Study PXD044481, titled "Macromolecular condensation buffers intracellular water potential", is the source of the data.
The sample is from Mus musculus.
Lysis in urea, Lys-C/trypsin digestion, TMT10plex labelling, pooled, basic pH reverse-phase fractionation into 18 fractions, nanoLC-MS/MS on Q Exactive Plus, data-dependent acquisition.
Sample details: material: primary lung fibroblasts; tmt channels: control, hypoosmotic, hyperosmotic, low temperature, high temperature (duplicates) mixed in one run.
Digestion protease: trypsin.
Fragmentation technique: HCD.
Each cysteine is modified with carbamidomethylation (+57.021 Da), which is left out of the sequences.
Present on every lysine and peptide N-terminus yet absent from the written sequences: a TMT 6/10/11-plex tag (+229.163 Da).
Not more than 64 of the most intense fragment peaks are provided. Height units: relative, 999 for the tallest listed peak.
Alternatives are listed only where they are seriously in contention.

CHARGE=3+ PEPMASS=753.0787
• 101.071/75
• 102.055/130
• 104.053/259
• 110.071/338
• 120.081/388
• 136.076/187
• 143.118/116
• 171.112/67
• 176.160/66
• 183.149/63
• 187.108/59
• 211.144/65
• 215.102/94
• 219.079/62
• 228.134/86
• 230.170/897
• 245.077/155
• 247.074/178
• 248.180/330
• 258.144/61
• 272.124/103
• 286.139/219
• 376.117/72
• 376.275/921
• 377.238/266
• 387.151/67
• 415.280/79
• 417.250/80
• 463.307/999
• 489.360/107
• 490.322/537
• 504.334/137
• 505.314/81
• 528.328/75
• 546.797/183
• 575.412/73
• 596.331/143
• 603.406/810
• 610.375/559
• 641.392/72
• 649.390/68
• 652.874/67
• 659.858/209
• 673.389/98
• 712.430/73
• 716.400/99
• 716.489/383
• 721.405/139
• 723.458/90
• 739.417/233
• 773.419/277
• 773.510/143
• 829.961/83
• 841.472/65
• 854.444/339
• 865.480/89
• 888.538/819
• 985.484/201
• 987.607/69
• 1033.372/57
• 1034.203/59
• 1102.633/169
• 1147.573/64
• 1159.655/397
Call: FLILGDVDGLMDEFSK
P(correct): 0.99
Modifications: only the fixed ones; Formula: C98[13C]8H167N19[15N]2O30S; Calculated mass: 2256.2118 Da; Precursor error: +1.1 ppm; Matched intensity: 73%; Backbone bonds with an ion: 15 of 15; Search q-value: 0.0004; Protein's organism: Mus musculus; Neutral mass: 2256.214 Da
Fragment ions:
376.275: y1
463.307: y2
610.375: y3
739.417: y4
854.444: y5
985.484: y6
377.238: b1
490.322: b2
603.406: b3
716.489: b4
773.510: b5
888.538: b6
987.607: b7
1102.633: b8
1159.655: b9
721.405: y4-H2O
575.412: a3
143.118: int. LG-CO
171.112: int. LG
187.108: int. DV-CO
215.102: int. DV
219.079: int. MD-CO
245.077: int. DE
247.074: int. MD
272.124: int. GDV
286.139: int. LGD
376.117: int. MDE
387.151: int. GDVD
102.055: Imm-E
104.053: Imm-M
120.081: Imm-F
230.170: tag ion